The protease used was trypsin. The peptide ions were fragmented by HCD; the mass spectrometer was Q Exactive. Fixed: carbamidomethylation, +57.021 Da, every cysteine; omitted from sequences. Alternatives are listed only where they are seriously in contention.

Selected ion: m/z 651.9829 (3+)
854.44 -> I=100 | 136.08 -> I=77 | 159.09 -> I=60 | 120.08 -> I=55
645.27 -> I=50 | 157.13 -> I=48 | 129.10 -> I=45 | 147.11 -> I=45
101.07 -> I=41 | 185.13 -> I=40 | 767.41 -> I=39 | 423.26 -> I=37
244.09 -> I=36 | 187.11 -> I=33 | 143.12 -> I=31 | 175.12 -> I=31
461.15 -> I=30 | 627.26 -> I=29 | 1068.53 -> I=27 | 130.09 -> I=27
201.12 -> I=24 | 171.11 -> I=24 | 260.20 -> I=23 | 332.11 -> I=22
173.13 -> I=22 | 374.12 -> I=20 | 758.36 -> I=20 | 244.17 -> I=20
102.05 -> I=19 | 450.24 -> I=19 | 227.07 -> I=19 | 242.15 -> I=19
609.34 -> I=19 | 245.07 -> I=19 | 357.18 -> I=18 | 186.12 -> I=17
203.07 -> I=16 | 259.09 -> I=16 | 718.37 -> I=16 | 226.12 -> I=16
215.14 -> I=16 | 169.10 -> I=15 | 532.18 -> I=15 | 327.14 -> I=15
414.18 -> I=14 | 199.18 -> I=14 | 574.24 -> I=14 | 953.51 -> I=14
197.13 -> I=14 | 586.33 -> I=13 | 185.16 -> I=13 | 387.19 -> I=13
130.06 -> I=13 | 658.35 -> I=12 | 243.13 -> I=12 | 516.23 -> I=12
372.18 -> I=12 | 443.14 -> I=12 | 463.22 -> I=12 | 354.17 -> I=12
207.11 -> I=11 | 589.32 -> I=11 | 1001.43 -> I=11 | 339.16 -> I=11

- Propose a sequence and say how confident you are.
  * LASDEEIQDVSGTWYLK [secure, 99%]

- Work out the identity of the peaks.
  147.11  y1
260.20  y2
423.26  y3
609.34  y4
767.41  y6
854.44  y7
953.51  y8
1068.53  y9
185.13  b2
387.19  b4
516.23  b5
645.27  b6
758.36  b7
1001.43  b9
129.10  y1-H2O
130.09  y1-NH3
627.26  b6-H2O
157.13  a2
244.17  a3
169.10  int(VS-H2O)
187.11  int(VS)
203.07  int(SD)
215.14  int(EI-CO)
227.07  int(DE-H2O)
242.15  int(IQ)
243.13  int(EI)
244.09  int(QD)
245.07  int(DE)
259.09  int(EE)
332.11  int(SDE)
354.17  int(EEI-H2O)
357.18  int(IQD)
372.18  int(EEI)
374.12  int(DEE)
461.15  int(SDEE)
101.07  immonium Q
102.05  immonium E
136.08  immonium Y
159.09  immonium W

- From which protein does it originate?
  Lipocalin-1 (LCN1, P31025, Homo sapiens), residues 22 to 38 (not unique: other genes encoding it, 1).

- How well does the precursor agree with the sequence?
  The expected m/z is 651.9862, making the error -5.0 ppm.